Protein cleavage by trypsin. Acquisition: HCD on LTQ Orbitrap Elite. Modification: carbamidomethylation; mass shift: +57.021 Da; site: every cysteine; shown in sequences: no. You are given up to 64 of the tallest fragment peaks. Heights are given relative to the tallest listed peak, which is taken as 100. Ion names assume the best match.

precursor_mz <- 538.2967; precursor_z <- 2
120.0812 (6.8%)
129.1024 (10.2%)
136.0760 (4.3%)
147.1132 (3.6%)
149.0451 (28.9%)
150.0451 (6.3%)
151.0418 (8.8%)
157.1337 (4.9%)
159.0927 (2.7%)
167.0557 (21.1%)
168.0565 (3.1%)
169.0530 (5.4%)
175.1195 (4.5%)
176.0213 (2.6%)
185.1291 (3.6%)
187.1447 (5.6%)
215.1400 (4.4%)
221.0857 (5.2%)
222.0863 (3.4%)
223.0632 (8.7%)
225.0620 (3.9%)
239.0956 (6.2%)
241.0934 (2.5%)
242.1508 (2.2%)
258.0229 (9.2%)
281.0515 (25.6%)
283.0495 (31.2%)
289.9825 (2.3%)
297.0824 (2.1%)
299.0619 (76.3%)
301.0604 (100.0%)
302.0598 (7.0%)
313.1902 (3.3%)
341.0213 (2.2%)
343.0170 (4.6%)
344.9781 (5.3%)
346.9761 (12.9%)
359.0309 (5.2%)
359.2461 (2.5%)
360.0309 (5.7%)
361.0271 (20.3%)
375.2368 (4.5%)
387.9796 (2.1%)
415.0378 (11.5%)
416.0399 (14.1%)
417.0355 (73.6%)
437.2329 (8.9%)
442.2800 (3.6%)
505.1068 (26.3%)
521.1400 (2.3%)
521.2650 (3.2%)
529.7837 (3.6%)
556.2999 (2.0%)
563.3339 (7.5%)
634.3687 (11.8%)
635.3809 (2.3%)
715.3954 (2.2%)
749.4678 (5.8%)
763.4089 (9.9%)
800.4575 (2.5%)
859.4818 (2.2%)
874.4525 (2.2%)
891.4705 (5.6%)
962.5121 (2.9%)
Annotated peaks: 120.0812 is imm F, 157.1337 is a2, 175.1195 is y1, 185.1291 is b2, 313.1902 is b3, 359.2461 is y3, 437.2329 is y8-H2O²⁺, 529.7837 is parent-NH3²⁺, 563.3339 is y5, 634.3687 is y6, 763.4089 is y7, 874.4525 is y8-NH3, 891.4705 is y8, 962.5121 is y9
Best match: LAQEAGFALR (0.90)
Mods: none
Molecular formula: C48H78N14O14
Theoretical neutral mass: 1074.5822 Da
Share of listed intensity explained: 11%
Bond coverage: 7 of 9
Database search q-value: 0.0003
Neutral mass: 1074.579 Da
Residues whose order the peaks leave open: G6-F7, A8-L9